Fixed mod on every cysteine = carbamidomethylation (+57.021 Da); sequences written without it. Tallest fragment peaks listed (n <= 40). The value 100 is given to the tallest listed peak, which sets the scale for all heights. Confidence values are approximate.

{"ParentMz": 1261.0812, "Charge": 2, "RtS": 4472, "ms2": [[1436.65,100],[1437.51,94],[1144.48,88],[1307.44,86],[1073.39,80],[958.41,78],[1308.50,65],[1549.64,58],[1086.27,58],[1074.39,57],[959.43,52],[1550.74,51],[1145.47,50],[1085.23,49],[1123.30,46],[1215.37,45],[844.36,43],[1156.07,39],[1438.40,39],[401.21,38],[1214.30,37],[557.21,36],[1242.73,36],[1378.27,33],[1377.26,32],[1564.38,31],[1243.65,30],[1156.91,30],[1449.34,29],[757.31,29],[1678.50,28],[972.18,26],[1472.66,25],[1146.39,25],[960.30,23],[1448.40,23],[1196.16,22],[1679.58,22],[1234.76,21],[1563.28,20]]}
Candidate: FEQCDYEIEYADGGSSLGVLLR
Match probability: 0.99
Mods: only the fixed ones
Share of listed intensity explained: 70%
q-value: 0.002
Termini: one end was not made by the enzyme
Residues the ladder does not order: F1-E7, S16-L17, G18-V19, L20-R22
Ion assignments:
401.21 y3
557.21 y5
757.31 y7
844.36 y8
958.41 y10
959.43 y10 13C
972.18 b7
1073.39 y11
1074.39 y11 13C
1085.23 b8
1144.48 y12
1145.47 y12 13C
1196.16 b9-H2O
1214.30 b9
1307.44 y13
1308.50 y13 13C
1377.26 b10
1378.27 b10 13C
1436.65 y14
1437.51 y14 13C
1448.40 b11
1549.64 y15
1550.74 y15 13C
1563.28 b12

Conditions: Enzymatic digestion was performed using trypsin. Fragmented by CID. The fragment scans are low resolution (about ±0.5 m/z).